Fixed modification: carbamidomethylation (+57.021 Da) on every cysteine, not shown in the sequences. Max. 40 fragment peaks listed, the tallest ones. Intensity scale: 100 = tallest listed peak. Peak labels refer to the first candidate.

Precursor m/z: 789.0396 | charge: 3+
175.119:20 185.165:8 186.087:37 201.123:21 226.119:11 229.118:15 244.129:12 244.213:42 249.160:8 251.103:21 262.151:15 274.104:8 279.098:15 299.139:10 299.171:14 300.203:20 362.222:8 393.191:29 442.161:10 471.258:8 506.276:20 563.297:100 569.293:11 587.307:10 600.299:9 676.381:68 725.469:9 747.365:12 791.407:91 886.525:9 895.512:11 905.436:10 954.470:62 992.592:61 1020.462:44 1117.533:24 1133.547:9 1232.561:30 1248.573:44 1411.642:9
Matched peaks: 175.119: y1; 262.151: y2; 393.191: y3; 506.276: y4; 563.297: y5; 676.381: y6; 791.407: y7; 954.470: y8; 1117.533: y9; 1232.561: y10; 244.129: b2; 471.258: b4; 600.299: b5; 747.365: b6; 905.436: b8; 1020.462: b9; 1133.547: b10; 1248.573: b11; 1411.642: b12; 226.119: b2-H2O; 201.123: int DI-CO; 229.118: int DI; 251.103: int DY-CO; 274.104: int SAD; 279.098: int DY; 442.161: int DYY
Candidates, best first: {"DKLNEFSADIDYYDLGIMSR": "firm, 99%"}
PTMs: none
Chemical formula: C104H157N25O36S
Calculated monoisotopic mass: 2364.0944 Da
Intensity explained: 74%
Precursor neutral mass: 2364.097 Da

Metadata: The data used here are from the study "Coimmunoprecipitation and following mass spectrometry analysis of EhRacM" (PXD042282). The sample was prepared from Entamoeba histolytica HM-1:IMSS. Proteins were digested with trypsin. Instrument used: Orbitrap Fusion Lumos.